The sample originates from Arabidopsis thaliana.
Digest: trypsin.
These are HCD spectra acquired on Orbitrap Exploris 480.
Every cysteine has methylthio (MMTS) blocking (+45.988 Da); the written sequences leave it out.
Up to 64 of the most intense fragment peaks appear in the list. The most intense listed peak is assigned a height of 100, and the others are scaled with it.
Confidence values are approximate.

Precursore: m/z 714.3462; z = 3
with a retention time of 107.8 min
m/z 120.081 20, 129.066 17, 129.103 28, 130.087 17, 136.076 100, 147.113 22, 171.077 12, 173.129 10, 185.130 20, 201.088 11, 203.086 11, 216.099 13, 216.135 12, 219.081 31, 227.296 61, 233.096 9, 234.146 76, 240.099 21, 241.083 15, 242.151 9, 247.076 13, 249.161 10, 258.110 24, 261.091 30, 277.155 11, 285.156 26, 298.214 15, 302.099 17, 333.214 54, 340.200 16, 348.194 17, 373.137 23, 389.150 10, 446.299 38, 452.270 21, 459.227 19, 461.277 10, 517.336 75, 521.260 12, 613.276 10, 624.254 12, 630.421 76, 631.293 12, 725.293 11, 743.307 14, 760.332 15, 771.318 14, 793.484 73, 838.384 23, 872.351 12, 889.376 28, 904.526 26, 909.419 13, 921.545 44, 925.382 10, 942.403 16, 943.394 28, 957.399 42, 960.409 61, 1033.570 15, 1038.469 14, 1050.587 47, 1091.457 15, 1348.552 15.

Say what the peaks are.
mz,ion
147.11,y1 +K
234.15,y2 +S
333.21,y3 +V
446.30,y4 +L
517.34,y5 +A
630.42,y6 +L
793.48,y7 +Y
921.55,y8 +Q
461.28,y8++
1050.59,y9 +E
285.16,b3 +LGN
631.29,b6 +MSQ
760.33,b7 +E
889.38,b8 +E
960.41,b9 +A
1091.46,b10 +M
1348.55,b12 +EQ
129.10,y1-H2O
130.09,y1-NH3
216.14,y2-H2O
904.53,y8-NH3
452.27,y8-H2O++
1033.57,y9-NH3
613.28,b6-H2O
743.31,b7-NH3
872.35,b8-NH3
942.40,b9-H2O
943.39,b9-NH3
185.13,LA internal
201.09,EA internal
203.09,AM internal
216.10,SQ internal
219.08,MS internal
233.10,ME-CO internal
240.10,QE-H2O internal
249.16,YL-CO internal
258.11,QE internal
261.09,ME internal
277.16,YL internal
298.21,LAL internal
348.19,YLA internal
389.15,MEQ internal
136.08,imm Y

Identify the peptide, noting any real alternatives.
LGNMSQEEAMEQYLALVSK, probability 99%

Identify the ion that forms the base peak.
The ion at m/z 136.076 is imm Y, corresponding to the immonium ion of tyrosine.

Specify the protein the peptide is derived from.
Acyl-CoA-binding domain-containing protein 3 (ACBP3, Q9STX1), residues 293 to 311; it is shared, with other genes numbering 3.

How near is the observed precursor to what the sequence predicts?
Using the theoretical m/z of 714.3466, one obtains an error of -0.6 ppm.

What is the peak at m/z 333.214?
That's y3 at m/z 333.214, in other words the last 3 residues (VSK), charge 1+.